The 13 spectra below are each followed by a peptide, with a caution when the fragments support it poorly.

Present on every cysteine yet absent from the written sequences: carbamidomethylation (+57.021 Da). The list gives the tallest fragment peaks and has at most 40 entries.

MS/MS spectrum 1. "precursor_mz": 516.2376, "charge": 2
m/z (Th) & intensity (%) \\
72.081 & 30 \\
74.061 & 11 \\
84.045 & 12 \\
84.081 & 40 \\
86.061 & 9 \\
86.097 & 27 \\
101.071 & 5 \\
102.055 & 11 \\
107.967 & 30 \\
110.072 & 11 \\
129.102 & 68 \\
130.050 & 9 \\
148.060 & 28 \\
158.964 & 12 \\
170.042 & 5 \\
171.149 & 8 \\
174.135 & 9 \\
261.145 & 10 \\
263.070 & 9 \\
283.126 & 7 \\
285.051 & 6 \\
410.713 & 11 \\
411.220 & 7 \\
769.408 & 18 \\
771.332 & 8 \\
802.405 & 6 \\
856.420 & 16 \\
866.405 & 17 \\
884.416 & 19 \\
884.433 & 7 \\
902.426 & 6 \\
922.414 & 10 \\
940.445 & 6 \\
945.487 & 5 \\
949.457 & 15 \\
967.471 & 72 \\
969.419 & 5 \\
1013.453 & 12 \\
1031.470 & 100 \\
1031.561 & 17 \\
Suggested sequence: M[Oxidation]DTKEKLE with a sodium ion in place of a proton (+21.982 Da); the site is not settled
Confidence in the match: 90%
Competing matches: none in contention
Source protein: Peptidyl-prolyl cis-trans isomerase FKBP5 (FKBP5, Q13451)
Ions assigned: p (1031.470); imm(K-NH3) (84.081); y1 (148.060); imm(L/I) (86.097); b7 (884.416); y6 (769.408); b7-H2O (866.405); a7 (856.420); imm(E-H2O) (84.045); imm(E) (102.055); imm(T) (74.061); y2 (261.145); y1-H2O (130.050); b2 (263.070); b6 (771.332); y7 (884.433)

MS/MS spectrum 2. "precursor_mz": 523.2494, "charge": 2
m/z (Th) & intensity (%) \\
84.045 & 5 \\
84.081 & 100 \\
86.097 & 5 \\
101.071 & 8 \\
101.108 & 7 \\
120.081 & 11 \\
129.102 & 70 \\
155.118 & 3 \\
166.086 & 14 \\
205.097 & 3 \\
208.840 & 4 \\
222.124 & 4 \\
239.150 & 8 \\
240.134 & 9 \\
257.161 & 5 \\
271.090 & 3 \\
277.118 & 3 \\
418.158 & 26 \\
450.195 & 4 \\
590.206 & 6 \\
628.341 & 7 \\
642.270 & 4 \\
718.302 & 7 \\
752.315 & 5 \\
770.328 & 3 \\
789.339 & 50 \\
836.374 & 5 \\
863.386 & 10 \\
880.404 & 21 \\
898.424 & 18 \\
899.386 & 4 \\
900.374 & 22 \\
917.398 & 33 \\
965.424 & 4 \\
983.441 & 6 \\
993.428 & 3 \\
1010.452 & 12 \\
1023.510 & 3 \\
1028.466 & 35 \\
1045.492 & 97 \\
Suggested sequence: KQAKGDTEF plus a sodium ion in place of a proton (+21.982 Da), site not determined
Confidence in the match: 90%
Competing matches: none in contention
Source protein: Calcyclin-binding protein (CACYBP, Q9HB71)
Ions assigned: imm(K-NH3) (84.081); p (1045.492); y7 (789.339); y8 (917.398); y3 (418.158); y8-NH3 (900.374); y1 (166.086); imm(F) (120.081); b8-NH3 (863.386); b2-NH3 (240.134); b2-H2O (239.150); imm(Q) (101.071); b6 (628.341); a1 (101.108); y6 (718.302); y5 (590.206); b2 (257.161); imm(Q-NH3) (84.045); y8-H2O (899.386); y8-H2O²⁺ (450.195)

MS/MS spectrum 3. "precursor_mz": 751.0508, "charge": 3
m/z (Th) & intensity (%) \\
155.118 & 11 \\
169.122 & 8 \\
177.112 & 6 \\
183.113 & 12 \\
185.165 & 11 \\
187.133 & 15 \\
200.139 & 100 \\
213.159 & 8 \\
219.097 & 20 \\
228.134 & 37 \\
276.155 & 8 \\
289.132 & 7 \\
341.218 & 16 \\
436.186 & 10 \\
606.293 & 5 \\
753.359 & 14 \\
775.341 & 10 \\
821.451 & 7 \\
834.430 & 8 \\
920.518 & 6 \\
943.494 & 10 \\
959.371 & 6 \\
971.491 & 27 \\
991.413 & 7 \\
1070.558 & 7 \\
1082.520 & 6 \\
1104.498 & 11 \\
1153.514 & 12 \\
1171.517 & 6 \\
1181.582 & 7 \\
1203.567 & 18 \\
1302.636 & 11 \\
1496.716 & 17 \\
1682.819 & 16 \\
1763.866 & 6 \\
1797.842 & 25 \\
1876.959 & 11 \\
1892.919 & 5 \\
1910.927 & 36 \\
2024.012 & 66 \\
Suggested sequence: NILLDSVGHVVLTDFGLCKE plus a sodium ion in place of a proton (+21.982 Da), site not determined
Confidence in the match: 90%
Competing matches: none in contention
Source protein: Serine/threonine-protein kinase Sgk3 (SGK3, Q96BR1)
Ions assigned: a2 (200.139); y18 (2024.012); b2 (228.134); y17 (1910.927); y16 (1797.842); y10 (1203.567); y13 (1496.716); b3 (341.218); y15 (1682.819); y6 (753.359); int. VL-CO (185.165); y9 (1104.498); y11 (1302.636); y3 (436.186); int. VL (213.159); y2 (276.155); y8 (991.413); int. CK (289.132); y17-H2O (1892.919); y5 (606.293)

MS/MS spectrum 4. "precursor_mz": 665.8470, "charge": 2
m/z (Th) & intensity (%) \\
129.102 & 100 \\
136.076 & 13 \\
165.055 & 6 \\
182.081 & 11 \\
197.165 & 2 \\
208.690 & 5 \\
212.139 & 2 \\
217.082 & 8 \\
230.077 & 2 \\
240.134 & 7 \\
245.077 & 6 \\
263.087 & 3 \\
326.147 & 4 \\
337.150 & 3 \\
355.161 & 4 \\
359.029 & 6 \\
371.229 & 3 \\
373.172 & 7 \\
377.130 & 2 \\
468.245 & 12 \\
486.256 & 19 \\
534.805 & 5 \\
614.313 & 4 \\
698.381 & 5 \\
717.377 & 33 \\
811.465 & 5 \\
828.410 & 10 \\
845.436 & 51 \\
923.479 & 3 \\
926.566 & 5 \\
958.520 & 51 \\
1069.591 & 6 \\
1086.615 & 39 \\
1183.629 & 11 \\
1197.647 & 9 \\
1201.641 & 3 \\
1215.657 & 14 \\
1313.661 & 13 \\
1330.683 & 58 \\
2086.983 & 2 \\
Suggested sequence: DEKLQGK[Trimethyl]INDE
Confidence in the match: 85%
Competing matches: none in contention
Theoretical neutral mass: 1329.6776 Da; Mass error: +1.4 ppm; Source protein: Heat shock cognate 71 kDa protein (HSPA8, P11142)
Ions assigned: p (1330.683); y8 (958.520); y7 (845.436); y9 (1086.615); y6 (717.377); b4 (486.256); y10 (1215.657); b4-H2O (468.245); b10 (1183.629); y7-NH3 (828.410); y10-H2O (1197.647); a2 (217.082); b3 (373.172); y9-NH3 (1069.591); b2 (245.077); b9²⁺ (534.805); b3-H2O (355.161); b5 (614.313); int. EKL (371.229); y2 (263.087); y3 (377.130); int. ND (230.077)

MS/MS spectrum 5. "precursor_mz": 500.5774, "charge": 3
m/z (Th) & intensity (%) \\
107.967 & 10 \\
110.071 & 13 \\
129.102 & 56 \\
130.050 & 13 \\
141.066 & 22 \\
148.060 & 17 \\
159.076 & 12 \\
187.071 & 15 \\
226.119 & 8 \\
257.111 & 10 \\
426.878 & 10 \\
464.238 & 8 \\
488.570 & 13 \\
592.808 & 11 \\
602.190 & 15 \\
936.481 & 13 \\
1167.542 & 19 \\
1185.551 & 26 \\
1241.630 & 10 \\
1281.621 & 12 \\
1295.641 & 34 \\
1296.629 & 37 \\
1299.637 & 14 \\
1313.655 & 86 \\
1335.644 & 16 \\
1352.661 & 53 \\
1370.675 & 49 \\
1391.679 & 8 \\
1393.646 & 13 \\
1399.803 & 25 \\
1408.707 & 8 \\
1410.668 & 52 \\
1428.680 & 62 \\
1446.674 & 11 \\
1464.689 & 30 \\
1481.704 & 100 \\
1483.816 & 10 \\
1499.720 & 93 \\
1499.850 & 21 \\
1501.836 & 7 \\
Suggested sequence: ADKKKVLDKCQE with a calcium ion in place of two protons (+37.947 Da) (unlocalised)
Confidence in the match: 40%
Competing matches: none in contention
Ions assigned: p (1499.720); y10 (1313.655); y11 (1428.680); b11 (1352.661); y11-H2O (1410.668); y10-NH3 (1296.629); y10-H2O (1295.641); y9 (1185.551); y9-H2O (1167.542); y1 (148.060); b11-NH3 (1335.644); b2 (187.071); y1-H2O (130.050); b8 (936.481); a2 (159.076)

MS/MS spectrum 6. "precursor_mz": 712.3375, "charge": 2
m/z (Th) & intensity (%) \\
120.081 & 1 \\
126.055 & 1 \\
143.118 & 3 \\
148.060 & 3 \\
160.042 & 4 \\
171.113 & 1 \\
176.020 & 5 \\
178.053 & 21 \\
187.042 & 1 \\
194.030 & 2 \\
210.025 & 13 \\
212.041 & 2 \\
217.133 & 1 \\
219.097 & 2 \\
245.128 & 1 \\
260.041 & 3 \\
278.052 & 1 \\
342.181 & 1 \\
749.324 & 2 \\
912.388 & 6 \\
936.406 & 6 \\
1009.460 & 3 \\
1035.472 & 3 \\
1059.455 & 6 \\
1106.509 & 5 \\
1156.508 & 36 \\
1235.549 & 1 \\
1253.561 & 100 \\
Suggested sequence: GLPPFYCRDVAE
Confidence in the match: 99%
Competing matches: none in contention
Theoretical neutral mass: 1422.6602 Da; Mass error: +0.2 ppm; Source protein: Serine/threonine-protein kinase Sgk3 (SGK3, Q96BR1)
Ions assigned: y10 (1253.561); y9 (1156.508); y7 (912.388); y8 (1059.455); b9 (1106.509); a2 (143.118); y1 (148.060); y2 (219.097); y6 (749.324); y10-H2O (1235.549); int. PF-CO (217.133); b2 (171.113); int. PF (245.128); int. PPF (342.181); imm(F) (120.081)

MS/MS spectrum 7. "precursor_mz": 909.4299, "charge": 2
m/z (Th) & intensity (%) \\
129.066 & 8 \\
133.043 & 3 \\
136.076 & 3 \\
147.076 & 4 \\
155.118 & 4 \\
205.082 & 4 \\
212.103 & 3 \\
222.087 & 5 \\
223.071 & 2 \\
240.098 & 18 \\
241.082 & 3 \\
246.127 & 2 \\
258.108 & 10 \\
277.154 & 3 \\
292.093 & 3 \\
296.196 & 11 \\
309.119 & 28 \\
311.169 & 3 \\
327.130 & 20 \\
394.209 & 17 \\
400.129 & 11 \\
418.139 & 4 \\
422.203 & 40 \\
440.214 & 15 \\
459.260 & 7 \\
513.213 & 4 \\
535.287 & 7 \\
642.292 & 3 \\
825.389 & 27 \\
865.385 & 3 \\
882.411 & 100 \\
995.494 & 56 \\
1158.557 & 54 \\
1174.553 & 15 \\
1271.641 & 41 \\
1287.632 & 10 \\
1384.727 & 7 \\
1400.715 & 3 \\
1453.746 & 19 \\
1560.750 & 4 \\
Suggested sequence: no confident match

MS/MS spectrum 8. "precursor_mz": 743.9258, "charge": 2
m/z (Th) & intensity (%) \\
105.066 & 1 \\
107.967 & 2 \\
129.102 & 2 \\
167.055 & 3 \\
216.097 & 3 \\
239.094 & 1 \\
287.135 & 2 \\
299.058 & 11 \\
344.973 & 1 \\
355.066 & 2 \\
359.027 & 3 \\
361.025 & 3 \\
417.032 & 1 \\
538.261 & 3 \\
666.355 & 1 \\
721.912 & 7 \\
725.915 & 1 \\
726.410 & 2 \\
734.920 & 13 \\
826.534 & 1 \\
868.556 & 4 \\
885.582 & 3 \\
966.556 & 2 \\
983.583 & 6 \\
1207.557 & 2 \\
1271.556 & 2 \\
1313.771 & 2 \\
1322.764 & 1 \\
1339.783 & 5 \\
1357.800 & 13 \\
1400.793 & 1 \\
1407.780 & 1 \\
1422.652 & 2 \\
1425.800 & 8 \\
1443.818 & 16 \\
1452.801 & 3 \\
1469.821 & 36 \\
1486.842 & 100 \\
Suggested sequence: ATRKRVRDALTAE
Confidence in the match: 70%
Competing matches: none in contention
Ions assigned: p (1486.842); p-H2O²⁺ (734.920); b8 (983.583); b12 (1339.783); b7 (868.556); b8-NH3 (966.556); b12-NH3 (1322.764)

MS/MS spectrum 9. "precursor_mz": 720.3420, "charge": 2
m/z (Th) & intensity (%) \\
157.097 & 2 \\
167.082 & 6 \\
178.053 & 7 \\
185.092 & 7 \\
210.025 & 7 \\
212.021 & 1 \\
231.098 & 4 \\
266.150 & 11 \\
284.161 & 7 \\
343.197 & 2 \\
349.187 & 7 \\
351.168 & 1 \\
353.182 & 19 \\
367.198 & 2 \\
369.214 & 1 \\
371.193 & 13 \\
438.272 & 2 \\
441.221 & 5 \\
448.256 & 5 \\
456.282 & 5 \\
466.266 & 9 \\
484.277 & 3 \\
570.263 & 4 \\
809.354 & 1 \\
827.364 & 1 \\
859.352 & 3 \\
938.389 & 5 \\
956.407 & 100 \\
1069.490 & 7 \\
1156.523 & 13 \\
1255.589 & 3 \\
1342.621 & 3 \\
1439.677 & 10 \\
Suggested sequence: PSVSIPSSDEHRE
Confidence in the match: 99%
Competing matches: none in contention
Theoretical neutral mass: 1438.6688 Da; Mass error: +0.4 ppm; Source protein: Serine/threonine-protein kinase Sgk3 (SGK3, Q96BR1)
Ions assigned: y8 (956.407); b4-H2O (353.182); y10 (1156.523); b4 (371.193); b3-H2O (266.150); p (1439.677); b5-H2O (466.266); b2 (185.092); b3 (284.161); y9 (1069.490); b2-H2O (167.082); a5 (456.282); y8-H2O (938.389); y3 (441.221); y4 (570.263); b5 (484.277); y7 (859.352); y12 (1342.621); y11 (1255.589); a2 (157.097); a4 (343.197)

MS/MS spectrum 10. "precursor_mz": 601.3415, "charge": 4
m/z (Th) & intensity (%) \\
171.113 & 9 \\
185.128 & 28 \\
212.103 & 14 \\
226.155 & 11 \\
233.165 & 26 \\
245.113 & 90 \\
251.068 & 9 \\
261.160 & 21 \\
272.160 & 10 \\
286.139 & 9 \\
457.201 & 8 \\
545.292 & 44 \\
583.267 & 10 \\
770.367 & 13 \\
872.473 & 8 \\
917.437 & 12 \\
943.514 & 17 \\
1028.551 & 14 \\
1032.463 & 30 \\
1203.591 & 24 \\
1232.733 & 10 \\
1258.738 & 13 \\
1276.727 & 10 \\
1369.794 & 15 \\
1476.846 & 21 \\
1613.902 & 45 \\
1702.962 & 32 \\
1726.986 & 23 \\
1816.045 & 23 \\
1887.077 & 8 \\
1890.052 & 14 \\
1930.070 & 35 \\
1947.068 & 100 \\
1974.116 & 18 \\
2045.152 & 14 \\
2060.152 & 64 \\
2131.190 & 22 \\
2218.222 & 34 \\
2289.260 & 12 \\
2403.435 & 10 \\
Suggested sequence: unidentified

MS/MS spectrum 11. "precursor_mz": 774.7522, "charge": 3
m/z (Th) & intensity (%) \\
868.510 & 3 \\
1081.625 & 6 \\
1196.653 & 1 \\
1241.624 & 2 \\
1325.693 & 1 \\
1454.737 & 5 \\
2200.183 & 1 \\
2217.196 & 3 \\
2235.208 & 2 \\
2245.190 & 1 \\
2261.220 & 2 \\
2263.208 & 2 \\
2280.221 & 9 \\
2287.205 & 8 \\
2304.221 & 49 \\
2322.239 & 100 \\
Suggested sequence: ARIRQKDEEDKARFRGIFS
Confidence in the match: 90%
Competing matches: none in contention
Theoretical neutral mass: 2321.2353 Da; Mass error: -0.2 ppm; Source protein: AH receptor-interacting protein (AIP, O00170)
Ions assigned: p (2322.239); y9 (1081.625); y12 (1454.737); b7 (868.510); b18 (2217.196); b10 (1241.624); y10 (1196.653); y11 (1325.693); b18-NH3 (2200.183)

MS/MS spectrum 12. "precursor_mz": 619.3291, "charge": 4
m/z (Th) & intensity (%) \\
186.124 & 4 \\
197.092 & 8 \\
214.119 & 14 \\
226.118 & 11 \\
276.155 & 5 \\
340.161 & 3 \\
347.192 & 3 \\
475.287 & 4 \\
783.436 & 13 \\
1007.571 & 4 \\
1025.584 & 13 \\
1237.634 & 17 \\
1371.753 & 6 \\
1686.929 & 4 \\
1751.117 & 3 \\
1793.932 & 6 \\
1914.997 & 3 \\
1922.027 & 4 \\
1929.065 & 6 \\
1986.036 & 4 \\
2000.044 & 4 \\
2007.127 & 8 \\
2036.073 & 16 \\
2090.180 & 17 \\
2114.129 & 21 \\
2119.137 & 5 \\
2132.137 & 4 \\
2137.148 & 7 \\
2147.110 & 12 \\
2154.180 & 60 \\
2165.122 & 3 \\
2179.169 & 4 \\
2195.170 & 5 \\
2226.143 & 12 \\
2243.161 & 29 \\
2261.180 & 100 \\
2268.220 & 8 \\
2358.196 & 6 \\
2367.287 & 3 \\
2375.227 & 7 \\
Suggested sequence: VNPQNKAARLQISM[Dioxidation]CQKKAKE
Confidence in the match: 35%
Competing matches: none in contention
Ions assigned: y19 (2261.180); y19-H2O (2243.161); y17 (2036.073); b2 (214.119); y18-NH3 (2147.110); int. PQ (226.118); b2-NH3 (197.092); y20 (2375.227); y15 (1793.932); y20-NH3 (2358.196); y2 (276.155); y16 (1922.027); a2 (186.124); y4 (475.287); y3 (347.192); int. NPQ (340.161)

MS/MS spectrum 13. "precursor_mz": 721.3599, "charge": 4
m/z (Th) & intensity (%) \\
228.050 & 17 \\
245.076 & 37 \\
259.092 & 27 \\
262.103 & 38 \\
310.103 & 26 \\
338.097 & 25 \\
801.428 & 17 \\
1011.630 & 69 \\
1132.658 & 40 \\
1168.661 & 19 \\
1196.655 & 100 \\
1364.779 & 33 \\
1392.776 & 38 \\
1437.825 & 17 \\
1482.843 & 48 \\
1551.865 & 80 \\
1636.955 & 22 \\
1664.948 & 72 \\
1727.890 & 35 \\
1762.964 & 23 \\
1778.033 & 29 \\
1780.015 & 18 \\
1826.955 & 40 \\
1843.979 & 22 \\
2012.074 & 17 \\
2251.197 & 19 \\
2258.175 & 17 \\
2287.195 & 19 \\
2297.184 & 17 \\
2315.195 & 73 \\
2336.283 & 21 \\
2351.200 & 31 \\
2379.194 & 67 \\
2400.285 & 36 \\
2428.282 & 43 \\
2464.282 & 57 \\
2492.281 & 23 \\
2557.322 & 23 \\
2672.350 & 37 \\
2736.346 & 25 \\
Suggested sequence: SM[Oxidation]LKNLSRIHPVSTM[Dioxidation]VKGMYGIENE
Confidence in the match: 15%
Competing matches: SM[Oxidation]LKNLSRIHPVSTMVKGM[Dioxidation]YGIENE (15%)
Ions assigned for the leading candidate: b10 (1196.655); b21-CH4SO (2315.195); b21 (2379.194); a22 (2464.282); b22-CH4SO (2428.282); b10-CH4SO (1132.658); y2 (262.103); b12 (1392.776); y2-NH3 (245.076); a12 (1364.779); a21 (2351.200); b23-CH4SO (2557.322); b22 (2492.281); a10 (1168.661); b20-CH4SO (2258.175)

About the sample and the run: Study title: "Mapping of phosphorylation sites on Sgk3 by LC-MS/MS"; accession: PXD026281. The origin of the sample is Homo sapiens. The study maps phosphorylation sites on recombinant human Sgk3 kinase purified from two expression hosts, insect Sf9 cells and human HEK 293T cells, to check stimulation loop, turn motif and hydrophobic motif phosphorylation. Each purified protein was digested with GluC and analysed by LC-MS/MS. Affinity- and ion-exchange-purified Sgk3 was reduced, alkylated with iodoacetamide, digested with GluC in urea/ammonium bicarbonate, and desalted on C18 stagetips. Nano-LC on a C18 column with a 60 min gradient, then data-dependent HCD on a Q Exactive HF or HF-X. Proteins were subjected to digestion with Glu-C. The software merged each recognised isotope cluster into one peak at charge 1.